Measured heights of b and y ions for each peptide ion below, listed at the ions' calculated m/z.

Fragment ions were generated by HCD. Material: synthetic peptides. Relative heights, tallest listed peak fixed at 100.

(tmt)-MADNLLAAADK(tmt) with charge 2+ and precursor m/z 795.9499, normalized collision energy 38
(361.211, 36)[b1] (376.276, 100)[y1] (432.248, 16)[b2] (491.303, 16)[y2]
(547.275, 57)[b3] (562.340, 19)[y3] (633.377, 33)[y4] (661.318, 33)[b4]
(704.414, 23)[y5] (774.402, 30)[b5] (817.498, 14)[y6] (887.486, 22)[b6]
(930.582, 5)[y7] (958.523, 16)[b7] (1029.560, 8)[b8] (1044.625, 8)[y8]
(1100.597, 3)[b9] (1159.652, 3)[y9] (1215.624, 7)[b10] (1230.689, 4)[y10]

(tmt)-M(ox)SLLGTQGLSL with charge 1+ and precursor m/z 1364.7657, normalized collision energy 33
(219.134, 4)[y2] (377.206, 39)[b1] (389.239, 2)[y4] (464.238, 38)[b2]
(517.298, 7)[y5] (577.322, 94)[b3] (618.346, 3)[y6] (675.367, 6)[y7]
(690.406, 100)[b4] (747.427, 37)[b5] (788.451, 8)[y8] (848.475, 37)[b6]
(901.535, 3)[y9] (976.534, 37)[b7] (988.567, 3)[y10] (1033.555, 32)[b8]
(1146.639, 31)[b9] (1233.671, 30)[b10]

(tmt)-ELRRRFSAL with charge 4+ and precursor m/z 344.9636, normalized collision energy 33
(132.102, 33)[y1] (203.139, 5)[y2] (302.519, 84)[y7³⁺] (314.205, 11)[b5³⁺]
(314.703, 5)[b3²⁺] (340.214, 49)[y8³⁺] (359.213, 100)[b1] (363.228, 13)[b6³⁺]
(375.224, 3)[y6²⁺] (392.238, 46)[b7³⁺] (392.753, 6)[b4²⁺] (415.917, 18)[b8³⁺]
(453.275, 9)[y7²⁺] (470.804, 3)[b5²⁺] (472.297, 3)[b2] (544.338, 2)[b6²⁺]
(587.854, 3)[b7²⁺] (593.341, 3)[y5]

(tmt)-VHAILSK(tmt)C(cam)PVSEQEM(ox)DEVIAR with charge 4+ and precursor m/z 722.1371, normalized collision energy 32
(175.119, 18)[y1] (233.652, 14)[b2²⁺] (246.156, 32)[y2] (269.171, 41)[b3²⁺]
(325.713, 59)[b4²⁺] (329.239, 18)[b1] (359.240, 41)[y3] (382.255, 32)[b5²⁺]
(403.269, 18)[b7³⁺] (425.210, 5)[y7²⁺] (425.771, 9)[b6²⁺] (456.613, 68)[b8³⁺]
(458.309, 32)[y4] (466.298, 27)[b2] (488.964, 5)[b9³⁺] (521.986, 32)[b10³⁺]
(537.335, 55)[b3] (550.997, 14)[b11³⁺] (553.761, 5)[y9²⁺] (587.351, 36)[y5]
(594.011, 14)[b12³⁺] (604.400, 86)[b7²⁺] (636.697, 23)[b13³⁺] (650.419, 32)[b4]
(679.712, 23)[b14³⁺] (684.415, 100)[b8²⁺] (702.378, 55)[y6] (732.942, 5)[b9²⁺]
(763.503, 5)[b5] (767.066, 9)[b16³⁺] (782.476, 91)[b10²⁺] (810.080, 5)[b17³⁺]
(825.992, 27)[b11²⁺] (849.413, 32)[y7] (890.513, 41)[b12²⁺] (954.542, 18)[b13²⁺]
(978.456, 27)[y8] (1018.503, 5)[y15²⁺] (1019.064, 14)[b14²⁺] (1062.019, 9)[y16²⁺]
(1106.515, 9)[y9] (1118.561, 9)[y17²⁺] (1235.557, 5)[y10] (1322.589, 14)[y11]

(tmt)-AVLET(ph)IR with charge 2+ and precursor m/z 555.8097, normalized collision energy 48
(175.119, 100)[y1] (288.203, 36)[y2] (301.207, 78)[b1] (400.276, 99)[b2]
(513.360, 50)[b3] (642.402, 26)[b4]

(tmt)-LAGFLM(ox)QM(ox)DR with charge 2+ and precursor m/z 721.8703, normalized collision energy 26
(175.119, 100)[y1] (290.146, 6)[y2] (343.254, 87)[b1] (414.291, 40)[b2]
(471.313, 10)[b3] (565.240, 5)[y4] (618.381, 20)[b4] (731.465, 28)[b5]
(825.359, 4)[y6] (878.501, 11)[b6] (1006.559, 7)[b7] (1029.449, 20)[y8]
(1100.486, 45)[y9] (1268.622, 34)[b9]

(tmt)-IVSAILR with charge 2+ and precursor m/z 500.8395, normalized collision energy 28
(175.119, 100)[y1] (288.203, 4)[y2] (343.254, 42)[b1] (442.323, 13)[b2]
(529.355, 7)[b3] (559.356, 14)[y5] (600.392, 42)[b4] (658.425, 43)[y6]
(713.476, 77)[b5] (826.560, 46)[b6]

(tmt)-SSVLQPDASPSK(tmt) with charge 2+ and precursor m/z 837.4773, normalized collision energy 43
(317.202, 35)[b1] (376.276, 23)[y1] (404.234, 100)[b2] (463.308, 12)[y2]
(503.303, 92)[b3] (560.361, 67)[y3] (616.387, 55)[b4] (647.393, 21)[y4]
(718.430, 26)[y5] (744.445, 33)[b5] (833.457, 6)[y6] (930.509, 24)[y7]
(956.525, 9)[b7] (1027.562, 3)[b8]